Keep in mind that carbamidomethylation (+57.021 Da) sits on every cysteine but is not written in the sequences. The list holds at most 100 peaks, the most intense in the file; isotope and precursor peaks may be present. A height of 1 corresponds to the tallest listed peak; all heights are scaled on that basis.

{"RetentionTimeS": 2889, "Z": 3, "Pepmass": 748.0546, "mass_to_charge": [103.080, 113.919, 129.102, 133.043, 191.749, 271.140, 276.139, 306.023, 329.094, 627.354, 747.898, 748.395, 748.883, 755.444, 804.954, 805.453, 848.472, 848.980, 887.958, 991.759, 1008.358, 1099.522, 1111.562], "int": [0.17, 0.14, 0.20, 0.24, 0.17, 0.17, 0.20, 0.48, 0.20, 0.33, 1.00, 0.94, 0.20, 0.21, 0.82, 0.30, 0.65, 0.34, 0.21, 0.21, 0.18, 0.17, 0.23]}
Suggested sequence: EGCTVSPETISLNVKGPGLQR
ID confidence: 60%
Assigned peaks:
133.043 → immonium C(cam)
329.094 → b3-H2O
627.354 → y6
755.444 → y7
804.954 → y15 2+
805.453 → y15 2+ isotope
848.472 → y16 2+
848.980 → y16 2+ isotope

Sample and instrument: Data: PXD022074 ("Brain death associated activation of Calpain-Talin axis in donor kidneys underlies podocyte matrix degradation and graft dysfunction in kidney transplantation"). Sampled organism(s): Homo sapiens. Conditions of this sample: run type: fraction series; material: kidney cortex biopsy, pooled; fraction: gel slice 09. Digestion protease: trypsin. The peptides were measured on Q Exactive HF.